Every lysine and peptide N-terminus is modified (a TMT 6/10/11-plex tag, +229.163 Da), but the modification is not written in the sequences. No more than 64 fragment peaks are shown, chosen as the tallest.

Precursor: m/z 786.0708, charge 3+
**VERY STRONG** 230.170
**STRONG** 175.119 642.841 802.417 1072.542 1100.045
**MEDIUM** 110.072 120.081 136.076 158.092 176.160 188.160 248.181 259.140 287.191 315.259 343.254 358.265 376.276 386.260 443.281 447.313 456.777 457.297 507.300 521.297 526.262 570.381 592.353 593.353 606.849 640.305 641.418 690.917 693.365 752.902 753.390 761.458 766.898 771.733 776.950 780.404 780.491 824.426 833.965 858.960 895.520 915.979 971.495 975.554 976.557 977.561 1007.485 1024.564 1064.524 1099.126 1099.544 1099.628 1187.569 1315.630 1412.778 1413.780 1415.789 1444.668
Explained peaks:
175.119 → y1 +R
526.262 → y4 +SYT
640.305 → y5 +N
753.390 → y6 +I
824.426 → y7 +A
971.495 → y8 +F
1072.542 → y9 +T
1187.569 → y10 +D
1315.630 → y11 +Q
1444.668 → y12 +E
1007.485 → y17 2+
343.254 → b1 +L
457.297 → b2 +N
570.381 → b3 +I
641.418 → b4 +A
456.777 → b6 2+ +RD
521.297 → b7 2+ +E
642.841 → b9 2+ +QD
693.365 → b10 2+ +T
766.898 → b11 2+ +F
802.417 → b12 2+ +A
858.960 → b13 2+ +I
915.979 → b14 2+ +N
158.092 → y1-NH3
259.140 → y2-NH3
780.491 → b5-NH3
895.520 → b6-NH3
1024.564 → b7-NH3
315.259 → a1
780.404 → precursor-NH3 3+
120.081 → immonium F
136.076 → immonium Y
230.170 → cleaved tag
Suggested sequence: LNIARDEQDTFAINSYTR
Match probability: 99%
Not ruled out: nothing close
Error: -4.9 ppm
Bond coverage: 14 of 17
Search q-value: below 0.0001
Protein: Acetyl-CoA acetyltransferase, mitochondrial (ACAT1, F7CE45)
Organism: Equus caballus
Neutral mass: 2355.191 Da
Residues the ladder does not order: R5-D6, S15-T17

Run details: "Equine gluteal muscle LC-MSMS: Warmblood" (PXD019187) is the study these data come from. Sample species: Equus caballus. Experimental condition: strain: Warmblood; material: gluteus medius muscle; mixed groups: myofibrillar myopathy and control horses in one TMT10 set; extract: RIPA buffer protein extract, tryptic peptides. The proteins were cleaved with trypsin. The mass spectrometer was Q Exactive HF.